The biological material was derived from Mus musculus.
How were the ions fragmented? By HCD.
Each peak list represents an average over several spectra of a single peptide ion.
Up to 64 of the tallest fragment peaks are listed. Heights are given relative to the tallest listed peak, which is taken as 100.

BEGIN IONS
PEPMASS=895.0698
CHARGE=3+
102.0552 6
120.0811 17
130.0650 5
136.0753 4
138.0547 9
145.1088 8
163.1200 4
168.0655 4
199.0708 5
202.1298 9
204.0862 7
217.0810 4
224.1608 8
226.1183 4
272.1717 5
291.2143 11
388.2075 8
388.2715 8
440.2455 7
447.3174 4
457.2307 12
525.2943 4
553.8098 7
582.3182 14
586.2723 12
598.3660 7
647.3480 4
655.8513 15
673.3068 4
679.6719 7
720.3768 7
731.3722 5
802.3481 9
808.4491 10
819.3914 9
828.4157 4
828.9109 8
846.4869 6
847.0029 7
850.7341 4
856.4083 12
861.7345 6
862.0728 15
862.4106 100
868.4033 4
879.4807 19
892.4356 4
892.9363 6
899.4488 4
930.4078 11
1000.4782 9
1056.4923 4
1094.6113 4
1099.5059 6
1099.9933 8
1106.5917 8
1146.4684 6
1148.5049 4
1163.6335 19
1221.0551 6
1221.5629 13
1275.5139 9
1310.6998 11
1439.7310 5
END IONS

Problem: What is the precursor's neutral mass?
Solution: The expression (m/z − 1.00728) × 3 evaluates to 2682.188 Da.

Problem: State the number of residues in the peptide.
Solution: Peptide length = 21 residues.

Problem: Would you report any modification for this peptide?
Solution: Yes: an iTRAQ 4-plex tag on the N-terminus, phosphorylation on S3 and an iTRAQ 4-plex tag on K21.

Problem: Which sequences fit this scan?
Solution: (+144.10)-GWS(+79.97)ESEQSEEFGGGIATMERK(+144.10)
Probability: 0.90
Runners-up: (+144.10)-GWSES(+79.97)EQSEEFGGGIATMERK(+144.10) 0.05

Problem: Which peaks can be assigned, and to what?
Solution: 102.0552 [imm(E)], 120.0811 [imm(F)], 145.1088 [intact tag], 199.0708 [int(ES-H2O)], 202.1298 [b1], 217.0810 [int(ES)], 224.1608 [y2++], 291.2143 [y1], 388.2075 [b2], 440.2455 [y6++], 447.3174 [y2], 457.2307 [b3-H3PO4], 525.2943 [y8++], 553.8098 [y9++], 582.3182 [y10++], 586.2723 [b4-H3PO4], 647.3480 [y11-NH3++], 655.8513 [y11++], 673.3068 [b5-H3PO4], 720.3768 [y12++], 802.3481 [b6-H3PO4], 808.4491 [y5], 819.3914 [y14-H2O++], 828.4157 [y14++], 862.4106 [prec-H3PO4+++], 879.4807 [y6], 892.4356 [y15++], 892.9363 [y15++ isotope], 930.4078 [b7-H3PO4], 1000.4782 [y17++], 1056.4923 [y18-NH3++], 1099.5059 [y19-H3PO4++], 1099.9933 [y19-H3PO4++ isotope], 1106.5917 [y9], 1146.4684 [b9-H3PO4], 1148.5049 [y19++], 1163.6335 [y10], 1275.5139 [b10-H3PO4], 1310.6998 [y11], 1439.7310 [y12]

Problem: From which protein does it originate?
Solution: LIM domain and actin-binding protein 1 (Lima1, Q9ERG0), residues 613 to 633.

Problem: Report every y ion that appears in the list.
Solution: y1, y2, y5, y6, y8, y9, y10, y11, y12, y14, y15, y17 and y19.

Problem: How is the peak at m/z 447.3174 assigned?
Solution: m/z 447.3174 is identified as y2, representing the last 2 residues (RK), charge 1+.

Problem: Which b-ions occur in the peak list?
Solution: b1 and b2.